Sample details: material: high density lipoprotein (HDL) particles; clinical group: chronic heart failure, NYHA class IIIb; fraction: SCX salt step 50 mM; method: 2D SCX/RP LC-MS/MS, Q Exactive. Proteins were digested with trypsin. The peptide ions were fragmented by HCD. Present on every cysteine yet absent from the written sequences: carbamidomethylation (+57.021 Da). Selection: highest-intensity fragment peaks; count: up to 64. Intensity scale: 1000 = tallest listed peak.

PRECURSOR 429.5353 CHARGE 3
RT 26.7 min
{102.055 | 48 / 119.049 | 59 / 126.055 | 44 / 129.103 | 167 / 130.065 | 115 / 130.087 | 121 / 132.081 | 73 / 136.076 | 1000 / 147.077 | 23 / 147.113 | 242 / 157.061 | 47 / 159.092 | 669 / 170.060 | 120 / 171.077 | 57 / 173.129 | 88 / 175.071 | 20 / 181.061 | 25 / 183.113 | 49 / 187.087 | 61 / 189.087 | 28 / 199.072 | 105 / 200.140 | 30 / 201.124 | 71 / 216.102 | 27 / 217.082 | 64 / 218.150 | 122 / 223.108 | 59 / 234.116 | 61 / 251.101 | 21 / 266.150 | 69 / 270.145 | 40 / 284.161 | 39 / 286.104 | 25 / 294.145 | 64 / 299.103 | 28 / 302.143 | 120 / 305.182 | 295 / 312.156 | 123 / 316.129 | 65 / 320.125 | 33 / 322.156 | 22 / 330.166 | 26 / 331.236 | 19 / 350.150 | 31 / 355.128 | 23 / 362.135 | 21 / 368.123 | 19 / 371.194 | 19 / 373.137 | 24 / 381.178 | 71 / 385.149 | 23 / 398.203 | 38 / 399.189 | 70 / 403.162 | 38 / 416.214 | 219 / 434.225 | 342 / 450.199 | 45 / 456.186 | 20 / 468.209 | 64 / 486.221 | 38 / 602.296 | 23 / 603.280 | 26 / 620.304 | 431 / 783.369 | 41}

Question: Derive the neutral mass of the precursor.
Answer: A neutral mass of 1285.584 Da follows from (m/z − 1.00728) × 3.

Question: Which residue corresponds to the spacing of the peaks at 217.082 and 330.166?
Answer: It works out to 113.084, which fits leucine or isoleucine (L/I) (residue mass 113.084).

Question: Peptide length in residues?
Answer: Peptide length = 11 residues.

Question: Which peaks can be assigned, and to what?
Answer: 147.113 -> y(1) +K, 218.150 -> y(2) +A, 305.182 -> y(3) +S, 434.225 -> y(4) +E, 620.304 -> y(5) +W, 783.369 -> y(6) +Y, 217.082 -> b(2) +ES, 330.166 -> b(3) +L, 129.103 -> y(1)-H2O, 130.087 -> y(1)-NH3, 200.140 -> y(2)-H2O, 201.124 -> y(2)-NH3, 416.214 -> y(4)-H2O, 602.296 -> y(5)-H2O, 603.280 -> y(5)-NH3, 302.143 -> y(5)-NH3++, 199.072 -> b(2)-H2O, 312.156 -> b(3)-H2O, 399.189 -> b(4)-H2O, 486.221 -> b(5)-H2O, 102.055 -> a(1), 189.087 -> a(2), 147.077 -> internal SS-CO, 157.061 -> internal SS-H2O, 175.071 -> internal SS, 223.108 -> internal SY-CO, 251.101 -> internal SY, 316.129 -> internal WE, 322.156 -> internal YW-CO, 350.150 -> internal YW, 385.149 -> internal WES-H2O, 403.162 -> internal WES, 136.076 -> imm(Y), 159.092 -> imm(W)

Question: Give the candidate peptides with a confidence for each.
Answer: ESLSSYWESAK
Confidence in the match: 99%

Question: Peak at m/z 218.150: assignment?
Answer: m/z 218.150 is y(2): the last 2 residues (AK), charge 1+.

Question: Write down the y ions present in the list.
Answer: y1, y2, y3, y4, y5 and y6.

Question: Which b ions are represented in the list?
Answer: b2 and b3.